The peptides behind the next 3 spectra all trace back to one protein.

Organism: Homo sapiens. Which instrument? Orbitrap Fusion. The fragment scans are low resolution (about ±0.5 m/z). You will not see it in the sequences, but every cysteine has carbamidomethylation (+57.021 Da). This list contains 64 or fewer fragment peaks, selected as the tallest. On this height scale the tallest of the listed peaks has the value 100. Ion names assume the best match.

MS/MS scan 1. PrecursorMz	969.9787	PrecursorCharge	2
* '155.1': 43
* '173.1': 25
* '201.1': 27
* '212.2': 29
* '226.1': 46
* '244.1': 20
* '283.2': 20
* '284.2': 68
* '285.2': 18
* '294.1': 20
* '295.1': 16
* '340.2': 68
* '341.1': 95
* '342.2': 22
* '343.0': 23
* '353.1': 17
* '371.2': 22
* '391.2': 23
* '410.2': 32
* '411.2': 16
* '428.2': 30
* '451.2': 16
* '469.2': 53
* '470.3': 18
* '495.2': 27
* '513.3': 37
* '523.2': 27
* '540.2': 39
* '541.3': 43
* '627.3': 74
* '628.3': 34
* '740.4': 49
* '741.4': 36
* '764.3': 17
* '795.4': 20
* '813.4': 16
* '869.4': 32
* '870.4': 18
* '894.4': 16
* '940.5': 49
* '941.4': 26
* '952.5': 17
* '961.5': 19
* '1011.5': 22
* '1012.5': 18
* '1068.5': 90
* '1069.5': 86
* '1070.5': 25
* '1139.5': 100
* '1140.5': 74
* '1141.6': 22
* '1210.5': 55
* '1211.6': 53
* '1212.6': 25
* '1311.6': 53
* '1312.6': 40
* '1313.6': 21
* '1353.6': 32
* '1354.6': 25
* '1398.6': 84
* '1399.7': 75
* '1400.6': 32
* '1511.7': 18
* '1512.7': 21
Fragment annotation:
155.1,y1+ or b2+
212.2,y2+
226.1,b3+
283.2,y3+
340.2,y4+
341.1,b4+
410.2,b5-H2O+
428.2,b5+
451.2,y5-H2O+
469.2,y5+
470.3,y5+ isotope
513.3,a6+
523.2,b6-H2O+ or y6-NH3+
540.2,y6+
541.3,b6+
627.3,y7+
740.4,y8+
869.4,y9+
870.4,y9+ isotope
940.5,y10+
941.4,y10+ isotope
1011.5,y11+
1068.5,y12+
1070.5,b13+
1139.5,y13+
1140.5,y13+ isotope
1210.5,y14+
1211.6,y14+ isotope
1311.6,y15+
1398.6,y16+
1511.7,y17+
1512.7,y17+ isotope
First choice: GPADSLSTAAGAAELSAEGAGK(+8.01) [0.99]

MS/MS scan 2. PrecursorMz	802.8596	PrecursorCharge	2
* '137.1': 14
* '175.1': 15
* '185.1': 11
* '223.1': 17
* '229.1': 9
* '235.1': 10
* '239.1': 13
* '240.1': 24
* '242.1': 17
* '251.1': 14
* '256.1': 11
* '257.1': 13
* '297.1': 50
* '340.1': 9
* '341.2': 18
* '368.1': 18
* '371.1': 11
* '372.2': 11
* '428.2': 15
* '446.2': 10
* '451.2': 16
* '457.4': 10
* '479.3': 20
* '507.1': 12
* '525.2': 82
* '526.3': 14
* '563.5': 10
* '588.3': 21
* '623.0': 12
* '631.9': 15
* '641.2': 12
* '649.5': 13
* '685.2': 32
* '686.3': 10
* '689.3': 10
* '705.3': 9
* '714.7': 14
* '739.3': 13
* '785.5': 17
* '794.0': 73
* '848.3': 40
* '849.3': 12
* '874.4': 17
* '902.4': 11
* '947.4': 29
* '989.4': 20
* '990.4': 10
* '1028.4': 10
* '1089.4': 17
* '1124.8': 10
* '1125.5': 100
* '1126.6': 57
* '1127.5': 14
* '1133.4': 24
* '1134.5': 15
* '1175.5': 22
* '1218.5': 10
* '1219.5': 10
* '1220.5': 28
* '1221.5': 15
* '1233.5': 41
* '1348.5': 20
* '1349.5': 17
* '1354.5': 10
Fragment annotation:
137.1,y1-H2O+
229.1,a2+
239.1,b2-H2O+
240.1,b2-NH3+
257.1,b2+
297.1,b3-NH3+
341.2,y3+
368.1,b4-NH3+
428.2,y4+
525.2,y5+
526.3,y5+ isotope
641.2,b7-NH3+
685.2,y6+
686.3,y6+ isotope
794.0,precursor-H2O++
848.3,y7+
849.3,y7+ isotope
902.4,b9-H2O+
947.4,y8+
1133.4,y10+
1134.5,y10+ isotope
1220.5,y11+
1221.5,y11+ isotope
1348.5,y13+
1349.5,y13+ isotope
First choice: QQGASGEVYCPSGEK(+8.01) [0.99]

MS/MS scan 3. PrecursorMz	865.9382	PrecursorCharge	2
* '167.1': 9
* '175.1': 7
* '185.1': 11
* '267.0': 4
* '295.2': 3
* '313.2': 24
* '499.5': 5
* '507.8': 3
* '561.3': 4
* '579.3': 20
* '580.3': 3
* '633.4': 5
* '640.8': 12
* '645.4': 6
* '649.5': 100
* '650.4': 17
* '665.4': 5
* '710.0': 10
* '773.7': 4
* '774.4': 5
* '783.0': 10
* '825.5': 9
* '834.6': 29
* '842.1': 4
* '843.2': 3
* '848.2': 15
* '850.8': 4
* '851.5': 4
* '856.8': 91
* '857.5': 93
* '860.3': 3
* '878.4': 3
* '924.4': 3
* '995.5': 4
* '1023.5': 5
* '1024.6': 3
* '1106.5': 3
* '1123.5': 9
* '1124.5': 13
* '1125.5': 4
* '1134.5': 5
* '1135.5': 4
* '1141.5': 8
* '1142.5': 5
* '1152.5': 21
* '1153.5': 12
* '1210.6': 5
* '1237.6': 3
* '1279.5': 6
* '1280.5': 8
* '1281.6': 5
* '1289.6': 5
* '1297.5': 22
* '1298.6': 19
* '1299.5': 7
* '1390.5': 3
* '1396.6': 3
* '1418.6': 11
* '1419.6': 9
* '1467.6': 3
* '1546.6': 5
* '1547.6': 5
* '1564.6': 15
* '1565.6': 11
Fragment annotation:
167.1,y1-H2O+
185.1,y1+
295.2,y2-H2O+
313.2,y2+
561.3,y4-H2O+
579.3,y4+
710.0,b14++
783.0,y15++
856.8,precursor-H2O++
860.3,y7-H2O+
878.4,y7+
924.4,b10+
995.5,a11+
1023.5,b11+
1024.6,b11+ isotope
1106.5,y10-NH3+
1123.5,y10+
1124.5,a12+
1134.5,b12-H2O+
1152.5,b12+
1153.5,b12+ isotope
1210.6,y11+
1289.6,b13+
1390.5,a14+
1396.6,y13+
1418.6,b14+
1419.6,b14+ isotope
1467.6,y14+
1564.6,y15+
1565.6,y15+ isotope
First choice: R(+10.01)PASVSSSAAVEHEQR(+10.01) [0.95]

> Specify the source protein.
Interferon regulatory factor 2-binding protein 2 (IRF2BP2, Q7Z5L9).

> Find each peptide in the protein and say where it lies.
RPASVSSSAAVEHEQR (237-252), GPADSLSTAAGAAELSAEGAGK (268-289), QQGASGEVYCPSGEK (540-554).

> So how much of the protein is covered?
Of 587 residues, they cover 53 (9%).